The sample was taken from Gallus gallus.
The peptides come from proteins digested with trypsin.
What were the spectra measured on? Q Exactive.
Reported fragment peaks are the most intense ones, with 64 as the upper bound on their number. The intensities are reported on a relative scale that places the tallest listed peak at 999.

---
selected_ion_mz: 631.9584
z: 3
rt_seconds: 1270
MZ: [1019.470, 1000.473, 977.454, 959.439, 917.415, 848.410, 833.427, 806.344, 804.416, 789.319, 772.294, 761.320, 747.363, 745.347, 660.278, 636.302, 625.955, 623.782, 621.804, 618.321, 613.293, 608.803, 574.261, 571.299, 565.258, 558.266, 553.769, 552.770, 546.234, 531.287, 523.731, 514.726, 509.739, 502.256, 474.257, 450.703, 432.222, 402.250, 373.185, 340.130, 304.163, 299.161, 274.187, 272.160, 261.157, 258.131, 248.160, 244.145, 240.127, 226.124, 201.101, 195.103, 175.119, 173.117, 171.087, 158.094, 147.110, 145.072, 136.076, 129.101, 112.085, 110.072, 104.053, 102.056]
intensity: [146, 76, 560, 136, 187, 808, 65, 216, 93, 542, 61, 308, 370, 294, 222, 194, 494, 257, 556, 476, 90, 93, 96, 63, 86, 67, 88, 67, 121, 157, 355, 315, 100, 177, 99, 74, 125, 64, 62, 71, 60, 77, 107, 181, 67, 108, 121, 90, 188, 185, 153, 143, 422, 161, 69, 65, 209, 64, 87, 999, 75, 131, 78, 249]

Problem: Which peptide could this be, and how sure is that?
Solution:
1. MREENEKETESVQER (confidence 0.99)

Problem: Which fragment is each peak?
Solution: 848.410: y7, 977.454: y8, 789.319: b6, 625.955: parent-H2O+++, 618.321: y5, 175.119: y1, 747.363: y6, 523.731: b8++, 514.726: b8-H2O++, 761.320: a6, 102.056: immonium E, 660.278: b5, 917.415: b7, 531.287: y4, 959.439: y8-H2O, 432.222: y3, 546.234: b4, 574.261: b9++, 104.053: immonium M, 450.703: b7-NH3++, 158.094: y1-NH3, 772.294: b6-NH3, 304.163: y2